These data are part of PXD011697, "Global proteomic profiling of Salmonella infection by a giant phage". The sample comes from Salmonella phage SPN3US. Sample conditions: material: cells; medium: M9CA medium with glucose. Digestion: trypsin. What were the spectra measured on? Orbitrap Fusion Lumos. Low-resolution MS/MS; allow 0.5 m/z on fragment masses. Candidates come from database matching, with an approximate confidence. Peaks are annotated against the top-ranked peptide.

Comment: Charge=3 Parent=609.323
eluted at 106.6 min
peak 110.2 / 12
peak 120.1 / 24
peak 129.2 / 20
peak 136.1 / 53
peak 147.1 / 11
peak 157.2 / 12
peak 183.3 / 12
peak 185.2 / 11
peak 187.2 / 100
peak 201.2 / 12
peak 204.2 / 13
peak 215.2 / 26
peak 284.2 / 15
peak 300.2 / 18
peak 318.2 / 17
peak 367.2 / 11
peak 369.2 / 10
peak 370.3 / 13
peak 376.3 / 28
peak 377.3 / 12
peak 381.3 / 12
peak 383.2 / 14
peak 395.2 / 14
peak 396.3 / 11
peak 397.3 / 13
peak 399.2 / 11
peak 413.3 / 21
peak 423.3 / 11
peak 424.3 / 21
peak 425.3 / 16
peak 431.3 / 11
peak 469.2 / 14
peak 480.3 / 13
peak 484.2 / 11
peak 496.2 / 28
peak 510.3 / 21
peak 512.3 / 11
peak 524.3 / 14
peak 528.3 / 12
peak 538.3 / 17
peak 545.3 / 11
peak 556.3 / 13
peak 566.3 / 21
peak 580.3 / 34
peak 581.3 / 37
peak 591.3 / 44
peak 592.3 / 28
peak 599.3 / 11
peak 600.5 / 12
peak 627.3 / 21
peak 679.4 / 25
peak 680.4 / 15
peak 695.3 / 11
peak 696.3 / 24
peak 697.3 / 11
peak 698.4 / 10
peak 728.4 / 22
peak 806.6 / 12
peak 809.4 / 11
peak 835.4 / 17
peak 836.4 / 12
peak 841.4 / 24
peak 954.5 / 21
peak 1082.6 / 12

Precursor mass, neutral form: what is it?
That works out to 1824.947 Da: (m/z − 1.00728) × 3.

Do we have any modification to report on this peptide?
None.

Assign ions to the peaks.
110.2: immonium H; 129.2: y1-H2O; 147.1: y1; 187.2: a2; 215.2: b2; 284.2: y2; 300.2: y5++; 395.2: y3-H2O; 413.3: y3; 431.3: b4; 484.2: y4; 581.3: y5-H2O; 591.3: y10++; 599.3: y5; 728.4: y6; 806.6: y14++; 841.4: y7; 954.5: y8; 1082.6: y9

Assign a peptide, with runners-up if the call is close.
TLSETIVQLIEDAEHK (99%)

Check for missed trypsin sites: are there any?
None were missed.